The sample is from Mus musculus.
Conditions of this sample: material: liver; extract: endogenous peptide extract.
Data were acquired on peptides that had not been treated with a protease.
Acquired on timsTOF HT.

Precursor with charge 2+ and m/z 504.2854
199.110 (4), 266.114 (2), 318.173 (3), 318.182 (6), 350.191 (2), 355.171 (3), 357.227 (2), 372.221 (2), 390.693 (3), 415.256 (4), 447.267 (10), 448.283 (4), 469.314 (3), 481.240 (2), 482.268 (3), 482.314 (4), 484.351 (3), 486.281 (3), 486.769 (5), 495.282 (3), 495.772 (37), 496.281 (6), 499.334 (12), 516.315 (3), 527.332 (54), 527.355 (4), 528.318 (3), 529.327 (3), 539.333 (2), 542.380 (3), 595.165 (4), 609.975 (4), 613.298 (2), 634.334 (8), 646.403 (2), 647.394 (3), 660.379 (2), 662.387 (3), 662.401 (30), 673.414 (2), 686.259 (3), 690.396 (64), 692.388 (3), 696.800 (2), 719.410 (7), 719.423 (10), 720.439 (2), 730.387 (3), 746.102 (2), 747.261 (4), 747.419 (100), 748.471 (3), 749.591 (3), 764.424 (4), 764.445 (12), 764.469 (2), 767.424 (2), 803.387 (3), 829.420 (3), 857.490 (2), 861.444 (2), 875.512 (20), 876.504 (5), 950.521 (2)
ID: RSLGLYGKN, 99%
PTMs: none | Molecular formula: C44H74N14O13 | Precursor mass error: +0.3 ppm | Intensity explained: 68% | Precursor neutral mass: 1006.556 Da | Stretches of unproven order: R1-S2, G4-L5
Interpreted peaks:
y3+	318.182
y4+	481.240
y7+	764.424
b3+	357.227
b5+	527.332
b6+	690.396
b7+	747.419
b8+	875.512
b4-NH3++	199.110
b7-NH3+	730.387
b8-H2O+	857.490
a5+	499.334
a6+	662.401
a7+	719.423
precursor-H2O++	495.282
precursor-NH3++	495.772